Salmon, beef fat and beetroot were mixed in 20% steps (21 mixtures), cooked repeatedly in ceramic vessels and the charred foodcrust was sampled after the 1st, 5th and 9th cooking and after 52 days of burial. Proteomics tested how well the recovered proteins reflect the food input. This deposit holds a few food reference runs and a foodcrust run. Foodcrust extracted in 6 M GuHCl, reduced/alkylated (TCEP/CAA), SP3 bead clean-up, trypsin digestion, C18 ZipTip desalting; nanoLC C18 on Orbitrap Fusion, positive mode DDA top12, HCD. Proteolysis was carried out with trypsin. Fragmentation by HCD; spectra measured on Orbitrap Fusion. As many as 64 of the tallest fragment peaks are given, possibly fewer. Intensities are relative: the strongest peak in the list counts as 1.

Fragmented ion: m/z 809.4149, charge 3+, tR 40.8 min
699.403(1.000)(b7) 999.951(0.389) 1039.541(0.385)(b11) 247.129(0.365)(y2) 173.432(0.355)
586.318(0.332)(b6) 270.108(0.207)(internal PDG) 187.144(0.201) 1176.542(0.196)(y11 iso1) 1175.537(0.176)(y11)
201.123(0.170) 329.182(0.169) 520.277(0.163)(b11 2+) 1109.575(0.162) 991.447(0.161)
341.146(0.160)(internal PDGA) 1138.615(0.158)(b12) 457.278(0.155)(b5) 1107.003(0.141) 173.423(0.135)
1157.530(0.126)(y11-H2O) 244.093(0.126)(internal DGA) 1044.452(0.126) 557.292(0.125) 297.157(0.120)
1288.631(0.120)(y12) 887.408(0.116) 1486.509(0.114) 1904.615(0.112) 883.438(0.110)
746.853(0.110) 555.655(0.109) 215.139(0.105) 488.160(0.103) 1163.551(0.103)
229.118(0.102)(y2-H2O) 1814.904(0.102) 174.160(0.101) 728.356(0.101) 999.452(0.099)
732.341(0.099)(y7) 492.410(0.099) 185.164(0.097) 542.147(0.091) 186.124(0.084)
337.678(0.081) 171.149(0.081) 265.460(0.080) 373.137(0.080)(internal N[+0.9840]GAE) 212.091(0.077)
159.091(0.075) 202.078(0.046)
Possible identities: {"SGAKLEIPDGAVIADKEIN[+0.9840]GAEDL": "85%"}
Theoretical neutral mass: 2425.2224 Da
Precursor error: +0.2 ppm
Matched intensity: 47%
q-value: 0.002
Protein match: UTP--glucose-1-phosphate uridylyltransferase (BVRB_4g096640, A0A0J8BDJ4)
Location: 453-476
Neutral mass: 2425.223 Da
Order taken from the database: S1-L5, P8-A11, A14-E17, I18-E22, D23-L24